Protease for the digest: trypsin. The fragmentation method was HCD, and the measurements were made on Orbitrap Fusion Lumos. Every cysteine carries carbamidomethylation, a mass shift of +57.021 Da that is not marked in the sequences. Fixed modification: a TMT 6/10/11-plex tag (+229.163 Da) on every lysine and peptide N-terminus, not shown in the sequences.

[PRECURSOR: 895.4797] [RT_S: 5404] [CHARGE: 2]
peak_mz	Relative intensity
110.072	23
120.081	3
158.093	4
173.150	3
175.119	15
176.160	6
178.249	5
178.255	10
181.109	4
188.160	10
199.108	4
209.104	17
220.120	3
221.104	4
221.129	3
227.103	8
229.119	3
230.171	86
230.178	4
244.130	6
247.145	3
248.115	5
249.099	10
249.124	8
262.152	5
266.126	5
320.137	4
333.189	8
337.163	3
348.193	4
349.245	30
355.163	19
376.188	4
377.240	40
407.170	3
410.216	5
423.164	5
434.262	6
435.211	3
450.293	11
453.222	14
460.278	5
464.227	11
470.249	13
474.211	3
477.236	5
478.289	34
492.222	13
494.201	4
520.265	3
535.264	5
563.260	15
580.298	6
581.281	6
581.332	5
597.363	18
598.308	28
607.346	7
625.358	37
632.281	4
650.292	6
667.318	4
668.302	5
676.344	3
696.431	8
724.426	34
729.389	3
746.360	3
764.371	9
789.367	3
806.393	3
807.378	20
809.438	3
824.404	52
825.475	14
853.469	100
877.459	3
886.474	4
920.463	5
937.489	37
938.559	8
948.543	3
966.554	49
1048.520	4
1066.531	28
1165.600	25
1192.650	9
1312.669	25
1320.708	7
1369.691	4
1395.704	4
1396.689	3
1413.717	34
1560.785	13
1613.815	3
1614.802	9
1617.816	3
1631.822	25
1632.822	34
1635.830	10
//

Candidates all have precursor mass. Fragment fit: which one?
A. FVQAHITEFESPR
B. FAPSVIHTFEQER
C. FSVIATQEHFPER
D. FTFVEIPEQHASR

Option D: FTFVEIPEQHASR.

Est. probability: 99%
Annotated peaks:
ion	m/z
imm. H	110.072
imm. F	120.081
y1-NH3	158.093
y1	175.119
HA-CO internal	181.109
PE-CO internal	199.108
HA internal	209.104
TF-CO internal	221.129
PE internal	227.103
VE internal	229.119
intact tag	230.171
FV internal	247.145
TF internal	249.124
y2	262.152
QH internal	266.126
y3	333.189
QHA internal	337.163
TFV internal	348.193
a1	349.245
PEQ internal	355.163
FVE internal	376.188
b1	377.240
a2	450.293
y4-NH3	453.222
b2-H2O	460.278
y4	470.249
TFVE internal	477.236
b2	478.289
PEQH internal	492.222
PEQHA internal	563.260
y5-H2O	580.298
y5-NH3	581.281
a3	597.363
y5	598.308
b3-H2O	607.346
b3	625.358
PEQHAS internal	650.292
a4	696.431
b4	724.426
b10(2+)	729.389
y7-H2O	806.393
y7-NH3	807.378
y7	824.404
a5	825.475
b5	853.469
precursor-H2O(2+)	886.474
y8-NH3	920.463
y8	937.489
a6	938.559
b6-H2O	948.543
b6	966.554
y9-H2O	1048.520
y9	1066.531
y10	1165.600
b8	1192.650
y11	1312.669
b9	1320.708
y12-H2O	1395.704
y12-NH3	1396.689
y12	1413.717